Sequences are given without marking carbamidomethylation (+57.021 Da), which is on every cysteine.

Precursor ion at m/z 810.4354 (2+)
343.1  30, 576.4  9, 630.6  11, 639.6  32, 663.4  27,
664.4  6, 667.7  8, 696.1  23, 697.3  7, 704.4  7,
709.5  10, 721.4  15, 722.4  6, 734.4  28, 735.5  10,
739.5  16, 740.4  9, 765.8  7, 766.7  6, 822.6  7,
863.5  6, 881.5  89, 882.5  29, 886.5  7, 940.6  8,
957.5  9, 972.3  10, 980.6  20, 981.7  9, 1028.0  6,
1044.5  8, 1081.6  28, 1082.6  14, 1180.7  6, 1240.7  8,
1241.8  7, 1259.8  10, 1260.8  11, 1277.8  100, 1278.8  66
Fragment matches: 576.4 y5; 663.4 y6 +S; 734.4 y7 +A; 881.5 y8 +F; 980.6 y9 +V; 1081.6 y10 +T; 1180.7 y11 +V; 1277.8 y12 +P; 639.6 y12^2; 696.1 y13^2 +L; 343.1 b3 +NDL; 739.5 b7; 886.5 b8 +F; 957.5 b9 +A; 1044.5 b10 +S; 863.5 y8-H2O; 1259.8 y12-H2O; 630.6 y12-H2O^2; 721.4 b7-H2O; 940.6 b9-NH3; 1240.7 b12-H2O; 664.4 y6 13C; 735.5 y7 13C; 740.4 b7 13C; 882.5 y8 13C; 981.7 y9 13C; 1082.6 y10 13C; 1278.8 y12 13C
Proposed peptide: NDLPVTVFASTINTK (confidence 0.99)
Matched intensity: 87% | Protein: Lppt protein (mhp384, Q600S0) | Species: Mesomycoplasma hyopneumoniae | Precursor neutral mass: 1618.856 Da | Order not fixed by the main ion series: N1-D2, T11-K15

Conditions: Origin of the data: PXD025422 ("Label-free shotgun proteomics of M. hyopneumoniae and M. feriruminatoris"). Species listed for the study: Mesomycoplasma hyopneumoniae 232 and Mycoplasma feriruminatoris. Recorded for this sample: strain: 232; material: cells; medium: Hayflick medium without glucose with 0.5% sodium pyruvate; time: 48 h growth. Proteins were digested with trypsin. Instrument and fragmentation method: LTQ Orbitrap Velos, CID. The fragment scans are low resolution (about ±0.5 m/z).